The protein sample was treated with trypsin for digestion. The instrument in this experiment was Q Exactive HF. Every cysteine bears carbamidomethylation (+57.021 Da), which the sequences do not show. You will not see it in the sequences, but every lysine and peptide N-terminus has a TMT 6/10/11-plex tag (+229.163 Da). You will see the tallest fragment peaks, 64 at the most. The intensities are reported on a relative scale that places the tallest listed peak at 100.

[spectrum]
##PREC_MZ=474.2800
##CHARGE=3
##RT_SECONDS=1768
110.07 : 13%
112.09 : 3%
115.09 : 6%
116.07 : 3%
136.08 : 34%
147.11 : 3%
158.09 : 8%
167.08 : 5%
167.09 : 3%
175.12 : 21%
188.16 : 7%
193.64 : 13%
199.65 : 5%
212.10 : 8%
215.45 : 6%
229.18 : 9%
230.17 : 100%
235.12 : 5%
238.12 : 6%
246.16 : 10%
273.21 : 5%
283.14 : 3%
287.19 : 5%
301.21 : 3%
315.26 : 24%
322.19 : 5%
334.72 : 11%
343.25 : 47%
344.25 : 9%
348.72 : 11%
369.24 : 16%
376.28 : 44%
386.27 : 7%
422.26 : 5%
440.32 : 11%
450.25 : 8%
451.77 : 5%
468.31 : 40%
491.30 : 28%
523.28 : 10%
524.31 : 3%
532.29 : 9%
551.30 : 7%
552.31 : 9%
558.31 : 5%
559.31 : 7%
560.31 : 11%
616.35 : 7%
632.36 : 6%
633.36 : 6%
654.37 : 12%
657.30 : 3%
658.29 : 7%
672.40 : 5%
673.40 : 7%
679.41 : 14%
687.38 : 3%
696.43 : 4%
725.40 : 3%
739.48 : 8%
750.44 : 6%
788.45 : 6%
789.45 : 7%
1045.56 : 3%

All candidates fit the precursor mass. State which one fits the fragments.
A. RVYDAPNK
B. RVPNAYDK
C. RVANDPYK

B, sequence RVPNAYDK. The b and y ion matches total 5 for A, 11 for B and 5 for C.

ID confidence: 0.90
Marked peaks:
376.28: y1
491.30: y2
246.16: y2²⁺
654.37: y3
725.40: y4
386.27: b1
193.64: b1²⁺
696.43: b4
348.72: b4²⁺
1045.56: b7
523.28: b7²⁺
468.31: b2-NH3
679.41: b4-NH3
750.44: b5-NH3
283.14: internal PNA
112.09: immonium R-NH3
136.08: immonium Y
230.17: cleaved tag